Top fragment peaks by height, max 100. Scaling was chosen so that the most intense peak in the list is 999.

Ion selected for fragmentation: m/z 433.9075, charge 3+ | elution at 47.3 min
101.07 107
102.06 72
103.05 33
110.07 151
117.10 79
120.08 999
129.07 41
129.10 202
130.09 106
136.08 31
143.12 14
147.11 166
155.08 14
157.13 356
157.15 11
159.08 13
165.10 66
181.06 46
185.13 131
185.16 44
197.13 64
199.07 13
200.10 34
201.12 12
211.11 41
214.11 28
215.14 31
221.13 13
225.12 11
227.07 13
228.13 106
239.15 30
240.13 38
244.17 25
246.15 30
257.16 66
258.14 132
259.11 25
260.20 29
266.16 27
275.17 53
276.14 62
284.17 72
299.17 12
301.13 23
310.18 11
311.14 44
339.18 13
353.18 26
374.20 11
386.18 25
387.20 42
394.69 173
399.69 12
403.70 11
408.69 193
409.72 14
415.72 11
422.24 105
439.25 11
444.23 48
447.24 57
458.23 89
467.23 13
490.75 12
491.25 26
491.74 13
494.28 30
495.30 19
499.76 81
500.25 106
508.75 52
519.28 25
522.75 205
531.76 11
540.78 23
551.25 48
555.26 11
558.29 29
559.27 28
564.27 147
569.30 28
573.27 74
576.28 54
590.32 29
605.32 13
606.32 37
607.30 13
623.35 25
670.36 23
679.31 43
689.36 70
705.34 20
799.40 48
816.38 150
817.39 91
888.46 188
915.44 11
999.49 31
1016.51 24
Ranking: {"ALVQAQLEYHK": "high, 99%"}
PTMs: none
Elemental formula: C59H94N16O17
Theoretical neutral mass: 1298.6983 Da
Mass error: +1.8 ppm
Share of listed intensity explained: 33%
Backbone bonds with an ion: 8 of 10
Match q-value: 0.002
Protein: Endophilin-A1 (Sh3gl2, Q62420)
Explained peaks:
| m/z | ion |
|---|---|
| 101.07 | imm. Q |
| 102.06 | imm. E |
| 110.07 | imm. H |
| 129.10 | y1-H2O |
| 130.09 | y1-NH3 |
| 136.08 | imm. Y |
| 147.11 | y1 |
| 157.13 | a2 |
| 185.13 | b2 |
| 266.16 | y2-H2O |
| 284.17 | y2 |
| 299.17 | int. VQA |
| 447.24 | y3 |
| 499.76 | y8-H2O²⁺ |
| 500.25 | y8-NH3²⁺ |
| 558.29 | y9²⁺ |
| 576.28 | y4 |
| 606.32 | y10-NH3²⁺ |
| 689.36 | y5 |
| 888.46 | y7 |
| 999.49 | y8-NH3 |
| 1016.51 | y8 |

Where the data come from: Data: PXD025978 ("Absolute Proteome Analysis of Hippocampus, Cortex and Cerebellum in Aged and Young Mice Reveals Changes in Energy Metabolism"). Derived from Mus musculus. Experimental condition: strain: C57BL/10J; extract: SDS lysate, MED FASP LysC and trypsin digest. Digestion enzyme: trypsin. Acquisition: HCD on Q Exactive HF.